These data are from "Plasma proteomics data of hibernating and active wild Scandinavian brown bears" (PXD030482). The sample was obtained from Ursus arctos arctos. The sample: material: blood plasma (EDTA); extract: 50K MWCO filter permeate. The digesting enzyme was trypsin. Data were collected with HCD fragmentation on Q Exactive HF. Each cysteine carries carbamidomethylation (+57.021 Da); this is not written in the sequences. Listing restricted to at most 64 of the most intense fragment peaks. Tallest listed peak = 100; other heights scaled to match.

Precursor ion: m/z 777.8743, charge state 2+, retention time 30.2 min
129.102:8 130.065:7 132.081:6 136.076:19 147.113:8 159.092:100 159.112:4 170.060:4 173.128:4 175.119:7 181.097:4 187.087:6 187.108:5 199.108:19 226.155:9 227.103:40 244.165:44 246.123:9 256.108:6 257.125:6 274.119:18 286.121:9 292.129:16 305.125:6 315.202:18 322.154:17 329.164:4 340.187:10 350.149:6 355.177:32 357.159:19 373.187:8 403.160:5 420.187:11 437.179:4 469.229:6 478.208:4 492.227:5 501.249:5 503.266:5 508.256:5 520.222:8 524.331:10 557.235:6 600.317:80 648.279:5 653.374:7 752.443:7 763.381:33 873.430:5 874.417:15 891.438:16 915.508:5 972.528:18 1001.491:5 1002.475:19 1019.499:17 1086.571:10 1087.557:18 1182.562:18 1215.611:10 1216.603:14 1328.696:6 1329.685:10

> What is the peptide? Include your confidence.
VSWYQQYPGMAPK
Estimated confidence: 99%

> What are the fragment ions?
159.092 W immonium
600.317 y6
244.165 y2
763.381 y7
355.177 b3-H2O
136.076 Y immonium
1002.475 y9-NH3
357.159 int PGMA
315.202 y3
274.119 int SW
1182.562 y10
1019.499 y9
322.154 int WY-CO
292.129 int YQ
891.438 y8
874.417 y8-NH3
420.187 int YQQ
226.155 y2-H2O
246.123 int SW-CO
286.121 int PGM
147.113 y1
129.102 y1-H2O
373.187 b3
256.108 int SW-H2O
257.125 int QQ
350.149 int WY
187.108 b2
503.266 y5
437.179 int SWY
478.208 int WYQ
159.112 a2

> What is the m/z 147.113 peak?
That's y1 at m/z 147.113, in other words the last residue (K), charge 1+.

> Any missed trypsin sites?
No, none.

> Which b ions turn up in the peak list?
b2 and b3.